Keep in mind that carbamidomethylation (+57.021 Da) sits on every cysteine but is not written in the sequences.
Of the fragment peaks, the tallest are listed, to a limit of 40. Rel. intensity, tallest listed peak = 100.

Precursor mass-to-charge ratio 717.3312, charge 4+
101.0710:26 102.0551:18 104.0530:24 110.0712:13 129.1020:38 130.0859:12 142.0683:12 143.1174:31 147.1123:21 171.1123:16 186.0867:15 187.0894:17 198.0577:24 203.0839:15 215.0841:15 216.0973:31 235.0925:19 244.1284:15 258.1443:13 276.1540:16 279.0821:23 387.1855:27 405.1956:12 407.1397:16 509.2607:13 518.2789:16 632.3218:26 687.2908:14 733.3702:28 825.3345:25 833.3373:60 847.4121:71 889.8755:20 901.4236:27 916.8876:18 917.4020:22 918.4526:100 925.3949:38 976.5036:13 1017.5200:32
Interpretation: M[Oxidation]MQTENDLDKAQEDLAVANTNLEEK 50%; or MM[Oxidation]QTENDLDKAQEDLAVANTNLEEK 45%
The site of the modification is ambiguous.
Labelled peaks under the best match: 101.0710 Imm-Q, 102.0551 Imm-E, 104.0530 Imm-M, 129.1020 y1-H2O, 130.0859 y1-NH3, 143.1174 internal-AV-CO, 147.1123 y1, 171.1123 internal-AV, 186.0867 internal-AN, 215.0841 b2-CH4SO, 216.0973 internal-NT, 244.1284 internal-DK, 258.1443 y2-H2O, 276.1540 y2, 279.0821 b2, 387.1855 y3-H2O, 405.1956 y3, 407.1397 b3, 509.2607 y9++, 518.2789 y4, 632.3218 y5, 733.3702 y6, 833.3373 b14++, 847.4121 y7, 889.8755 b15++, 901.4236 y8-NH3, 916.8876 b16-NH3++, 918.4526 y8, 925.3949 b16++, 1017.5200 y9

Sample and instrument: The sample material stems from Brugia malayi. The sample: material: whole worms; time: adult male; treatment: PNGase F deglycosylation in 18O water; extract: total tryptic peptides (no enrichment). Proteins were proteolysed with trypsin. MS instrument: Q Exactive.